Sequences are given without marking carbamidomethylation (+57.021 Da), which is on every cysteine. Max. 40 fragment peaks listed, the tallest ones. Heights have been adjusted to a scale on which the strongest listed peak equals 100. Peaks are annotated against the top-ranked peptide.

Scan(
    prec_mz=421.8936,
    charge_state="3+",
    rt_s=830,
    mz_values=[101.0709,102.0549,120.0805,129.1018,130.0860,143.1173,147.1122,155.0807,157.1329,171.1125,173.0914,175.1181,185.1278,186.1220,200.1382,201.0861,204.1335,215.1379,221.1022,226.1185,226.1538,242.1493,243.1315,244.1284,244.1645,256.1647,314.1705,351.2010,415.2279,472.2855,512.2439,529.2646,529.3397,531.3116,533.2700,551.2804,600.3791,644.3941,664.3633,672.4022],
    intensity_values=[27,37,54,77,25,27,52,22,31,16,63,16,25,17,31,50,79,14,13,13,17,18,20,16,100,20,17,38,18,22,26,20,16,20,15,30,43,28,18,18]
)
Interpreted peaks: 147.1122 is y1 +K, 204.1335 is y2 +G, 351.2010 is y3 +F, 551.2804 is y5 +EA, 664.3633 is y6 +L, 200.1382 is b2 +KA, 415.2279 is b4 +SQ, 529.2646 is b5 +N, 129.1018 is y1-H2O, 130.0860 is y1-NH3, 186.1220 is y2-H2O, 533.2700 is y5-H2O, 512.2439 is b5-NH3, 314.1705 is internal-ALE, 101.0709 is imm. Q, 102.0549 is imm. E, 120.0805 is imm. F
Putative peptide: KASQNALEAFGK
ID confidence: confident, 99%
Modified residues: none
Mass error: -2.3 ppm
Cleavages seen: 8 of 11
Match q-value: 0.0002
Precursor neutral mass: 1262.659 Da

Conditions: For digestion, trypsin was used. The mass spectrometer used was Q Exactive HF, with HCD as the fragmentation method.